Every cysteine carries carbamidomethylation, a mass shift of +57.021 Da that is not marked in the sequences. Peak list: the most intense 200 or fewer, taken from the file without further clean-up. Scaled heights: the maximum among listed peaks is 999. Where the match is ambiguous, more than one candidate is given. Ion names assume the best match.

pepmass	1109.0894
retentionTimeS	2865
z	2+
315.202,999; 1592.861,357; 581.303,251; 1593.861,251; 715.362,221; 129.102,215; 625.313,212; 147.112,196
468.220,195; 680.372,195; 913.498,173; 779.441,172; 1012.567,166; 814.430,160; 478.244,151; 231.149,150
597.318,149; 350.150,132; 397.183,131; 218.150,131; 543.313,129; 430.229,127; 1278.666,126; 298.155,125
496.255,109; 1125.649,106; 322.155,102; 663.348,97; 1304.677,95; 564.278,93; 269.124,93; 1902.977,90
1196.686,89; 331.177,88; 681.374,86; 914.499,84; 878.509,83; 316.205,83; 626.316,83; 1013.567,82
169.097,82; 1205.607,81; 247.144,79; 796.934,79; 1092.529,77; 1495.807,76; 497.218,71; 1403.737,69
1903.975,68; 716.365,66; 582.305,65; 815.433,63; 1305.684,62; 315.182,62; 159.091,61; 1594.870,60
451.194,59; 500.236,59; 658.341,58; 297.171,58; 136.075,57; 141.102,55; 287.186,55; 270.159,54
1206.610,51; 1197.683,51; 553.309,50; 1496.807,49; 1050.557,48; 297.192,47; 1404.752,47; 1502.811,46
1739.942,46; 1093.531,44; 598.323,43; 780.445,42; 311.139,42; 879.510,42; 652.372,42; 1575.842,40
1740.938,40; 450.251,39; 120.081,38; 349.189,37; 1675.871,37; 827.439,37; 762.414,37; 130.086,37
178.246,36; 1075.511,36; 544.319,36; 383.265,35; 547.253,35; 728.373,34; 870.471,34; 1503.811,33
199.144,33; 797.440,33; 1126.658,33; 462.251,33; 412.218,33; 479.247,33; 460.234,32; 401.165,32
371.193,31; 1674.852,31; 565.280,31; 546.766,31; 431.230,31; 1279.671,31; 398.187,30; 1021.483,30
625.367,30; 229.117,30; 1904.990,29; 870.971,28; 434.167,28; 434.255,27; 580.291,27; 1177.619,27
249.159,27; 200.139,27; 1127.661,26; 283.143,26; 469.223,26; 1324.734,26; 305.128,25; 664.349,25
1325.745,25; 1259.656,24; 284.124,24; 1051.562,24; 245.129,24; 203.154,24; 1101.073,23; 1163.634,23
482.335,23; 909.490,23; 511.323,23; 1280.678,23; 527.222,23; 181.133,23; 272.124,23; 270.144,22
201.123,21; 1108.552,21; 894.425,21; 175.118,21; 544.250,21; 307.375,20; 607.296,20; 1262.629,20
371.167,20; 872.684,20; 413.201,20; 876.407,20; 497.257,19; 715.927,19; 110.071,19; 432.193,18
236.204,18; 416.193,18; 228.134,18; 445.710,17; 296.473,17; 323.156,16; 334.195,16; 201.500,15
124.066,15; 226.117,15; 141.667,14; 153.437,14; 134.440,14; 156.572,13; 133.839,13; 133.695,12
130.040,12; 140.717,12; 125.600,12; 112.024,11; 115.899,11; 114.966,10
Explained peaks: 147.112 is y1 +K | 218.150 is y2 +A | 315.202 is y3 +P | 430.229 is y4 +D | 543.313 is y5 +I | 658.341 is y6 +D | 715.362 is y7 +G | 814.430 is y8 +V | 913.498 is y9 +V | 1012.567 is y10 +V | 1125.649 is y11 +I | 1196.686 is y12 +A | 1324.734 is y13 +Q | 1495.807 is y15 +GN | 1592.861 is y16 +P | 796.934 is y16^2 | 1739.942 is y17 +F | 870.471 is y17^2 | 315.182 is b2 +KW | 478.244 is b3 +Y | 625.313 is b4 +F | 1021.483 is b8 | 1092.529 is b9 +A | 1205.607 is b10 +I | 1304.677 is b11 +V | 1403.737 is b12 +V | 1502.811 is b13 +V | 1674.852 is b15 +GD | 1902.977 is b17 +ID | 129.102 is y1-18 | 130.086 is y1-17 | 200.139 is y2-18 | 201.123 is y2-17 | 297.192 is y3-18 | 412.218 is y4-18 | 413.201 is y4-17 | 1575.842 is y16-17 | 297.171 is b2-18 | 298.155 is b2-17 | 460.234 is b3-18 | 607.296 is b4-18 | 876.407 is b7-17 | 287.186 is a2 | 450.251 is a3 | 597.318 is a4 | 1177.619 is a10 | 141.102 is internal PA-28 | 169.097 is internal PA | 199.144 is internal VV | 229.117 is internal DI | 245.129 is internal FP | 269.124 is internal PGN | 272.124 is internal VGD | 283.143 is internal YF-28 | 284.124 is internal DPA | 311.139 is internal YF | 322.155 is internal WY-28 | 350.150 is internal WY | 371.167 is internal GNQA | 371.193 is internal VVGD | 383.265 is internal AIVV | 397.183 is internal PGNQ | 401.165 is internal GDID | 416.193 is internal FPGN | 468.220 is internal PGNQA | 497.218 is internal WYF | 581.303 is internal PGNQAI | 120.081 is immonium F | 136.075 is immonium Y | 159.091 is immonium W | 316.205 is y3 M+1 | 323.156 is internal WY-28 M+1 | 398.187 is internal PGNQ M+1 | 431.230 is y4 M+1 | 469.223 is internal PGNQA M+1 | 479.247 is b3 M+1 | 544.319 is y5 M+1 | 582.305 is internal PGNQAI M+1 | 598.323 is a4 M+1 | 626.316 is b4 M+1 | 716.365 is y7 M+1 | 797.440 is y16^2 M+1 | 815.433 is y8 M+1 | 870.971 is y17^2 M+1 | 914.499 is y9 M+1 | 1013.567 is y10 M+1 | 1093.531 is b9 M+1 | 1126.658 is y11 M+1 | 1127.661 is y11 M+2 | 1197.683 is y12 M+1 | 1206.610 is b10 M+1 | 1305.684 is b11 M+1 | 1325.745 is y13 M+1 | 1404.752 is b12 M+1 | 1496.807 is y15 M+1 | 1503.811 is b13 M+1 | 1593.861 is y16 M+1 | 1594.870 is y16 M+2 | 1740.938 is y17 M+1 | 1903.975 is b17 M+1 | 1904.990 is b17 M+2
Likeliest peptide: KWYFPGNQAIVVVGDIDPAK
ID confidence: 99%
Competing matches: nothing close
Chemical formula: C105H157N25O28
Precursor error: +0.6 ppm

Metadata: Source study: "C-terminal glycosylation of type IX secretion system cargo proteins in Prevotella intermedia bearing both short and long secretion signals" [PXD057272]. The sample comes from Prevotella intermedia ATCC 25611 = DSM 20706. Sample details: strain: ATCC 25611; medium: brain-heart infusion and tryptic soy broth with hemin, vitamin K and cysteine; time: 24 h growth. enzyme=trypsin. The experiment used Orbitrap Fusion Lumos as its mass spectrometer.